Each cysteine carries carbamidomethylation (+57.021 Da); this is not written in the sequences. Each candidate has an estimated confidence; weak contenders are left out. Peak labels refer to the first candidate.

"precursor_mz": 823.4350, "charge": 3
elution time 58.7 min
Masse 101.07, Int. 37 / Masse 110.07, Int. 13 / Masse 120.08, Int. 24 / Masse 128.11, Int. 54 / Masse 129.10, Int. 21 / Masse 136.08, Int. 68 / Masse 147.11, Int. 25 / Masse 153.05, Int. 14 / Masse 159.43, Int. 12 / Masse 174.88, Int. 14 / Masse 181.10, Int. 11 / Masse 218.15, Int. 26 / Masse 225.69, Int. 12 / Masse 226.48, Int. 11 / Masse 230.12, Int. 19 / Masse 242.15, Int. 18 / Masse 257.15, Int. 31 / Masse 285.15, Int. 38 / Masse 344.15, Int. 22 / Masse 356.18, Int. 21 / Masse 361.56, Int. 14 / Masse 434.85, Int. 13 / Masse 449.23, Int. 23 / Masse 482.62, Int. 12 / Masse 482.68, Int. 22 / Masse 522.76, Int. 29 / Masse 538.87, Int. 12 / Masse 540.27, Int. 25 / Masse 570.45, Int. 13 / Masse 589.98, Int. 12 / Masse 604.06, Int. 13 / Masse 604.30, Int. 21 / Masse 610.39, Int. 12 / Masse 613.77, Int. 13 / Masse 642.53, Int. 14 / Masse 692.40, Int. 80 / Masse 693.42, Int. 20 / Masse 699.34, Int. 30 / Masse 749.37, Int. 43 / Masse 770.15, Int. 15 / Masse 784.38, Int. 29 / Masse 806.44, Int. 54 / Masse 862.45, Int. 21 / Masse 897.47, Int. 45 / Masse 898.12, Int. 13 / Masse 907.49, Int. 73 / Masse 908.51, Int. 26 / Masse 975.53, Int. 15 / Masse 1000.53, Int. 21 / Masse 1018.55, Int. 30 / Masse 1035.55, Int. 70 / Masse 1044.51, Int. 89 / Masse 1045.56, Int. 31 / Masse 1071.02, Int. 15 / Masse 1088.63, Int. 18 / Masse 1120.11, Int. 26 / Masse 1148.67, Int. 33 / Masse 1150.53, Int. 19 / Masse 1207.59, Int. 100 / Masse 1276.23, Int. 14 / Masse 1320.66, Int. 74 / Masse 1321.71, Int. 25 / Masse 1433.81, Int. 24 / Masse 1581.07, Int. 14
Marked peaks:
| m/z | ion |
|---|---|
| 147.11 | y1 +K |
| 218.15 | y2 +A |
| 692.40 | y6 |
| 806.44 | y7 +N |
| 907.49 | y8 +T |
| 1035.55 | y9 +Q |
| 975.53 | y16^2+ |
| 285.15 | b2 +(ac)-LE |
| 356.18 | b3 +A |
| 449.23 | b7^2+ |
| 1044.51 | b8 +F |
| 522.76 | b8^2+ |
| 1207.59 | b9 +Y |
| 604.30 | b9^2+ |
| 1320.66 | b10 +L |
| 129.10 | y1-H2O |
| 128.11 | a1 |
| 257.15 | a2 |
| 230.12 | internal QT |
| 242.15 | internal LQ |
| 101.07 | immonium Q |
| 110.07 | immonium H |
| 120.08 | immonium F |
| 136.08 | immonium Y |
ID: (ac)-LEAYQHLFYLLQTNPTYLAK - 0.99
Modifications: acetylation on the N-terminus | Elemental formula: C118H174N26O32 | Calculated mass: 2467.2787 Da | Protein match: Ras GTPase-activating-like protein IQGAP1 (IQGAP1, P46940) | Residues: 969-988 | Precursor neutral mass: 2467.283 Da

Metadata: Derived from Homo sapiens. Proteolytic enzyme: trypsin. Ions fragmented via HCD.